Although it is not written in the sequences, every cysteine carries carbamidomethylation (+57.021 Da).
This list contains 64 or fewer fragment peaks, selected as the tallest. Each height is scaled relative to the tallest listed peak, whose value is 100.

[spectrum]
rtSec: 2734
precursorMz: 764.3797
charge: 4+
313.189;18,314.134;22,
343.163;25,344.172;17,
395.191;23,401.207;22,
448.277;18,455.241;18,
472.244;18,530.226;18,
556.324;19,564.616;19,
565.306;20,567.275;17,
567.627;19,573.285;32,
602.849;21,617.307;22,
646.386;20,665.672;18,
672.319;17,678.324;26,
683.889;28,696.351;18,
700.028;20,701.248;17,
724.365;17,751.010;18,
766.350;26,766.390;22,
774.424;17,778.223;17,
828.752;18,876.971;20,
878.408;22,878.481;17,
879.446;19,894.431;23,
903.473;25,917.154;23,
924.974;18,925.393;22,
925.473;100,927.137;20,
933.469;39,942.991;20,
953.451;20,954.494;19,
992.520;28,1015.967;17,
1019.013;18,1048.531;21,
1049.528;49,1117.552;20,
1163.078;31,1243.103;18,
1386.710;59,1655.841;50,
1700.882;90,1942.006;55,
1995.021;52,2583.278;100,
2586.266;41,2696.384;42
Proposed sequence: AGETLTGTEVTFFPSKDTFAFIEFDRK (90%)
Modified residues: none | Chemical formula: C141H208N32O44 | Error: -4.1 ppm | Explained intensity: 27% | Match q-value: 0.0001 | From protein: DNA gyrase subunit B (gyrB, B8GXQ0) | Position in protein: 174-200 | Protein's organism: Caulobacter vibrioides | Measured neutral mass: 3053.490 Da | Order not shown by the fragments: A1-T4, G7-V10, P14-A20, F21-E23, F24-K27
Explained peaks: 313.19 (internal-PSK), 401.21 (y3-NH3), 472.24 (b5), 565.31 (y4), 567.63 (y14+++), 573.29 (b6), 665.67 (y16+++), 954.49 (y7), 1048.53 (y17++), 1700.88 (y14), 1995.02 (y16), 2583.28 (y22), 2696.38 (y23)

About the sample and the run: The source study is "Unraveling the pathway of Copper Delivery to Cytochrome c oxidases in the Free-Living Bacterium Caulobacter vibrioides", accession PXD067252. The biological source of the sample is Caulobacter vibrioides NA1000. Sample details: strain: NA1000; material: whole cells. Peptides were produced with trypsin as the protease. The instrument was timsTOF Pro.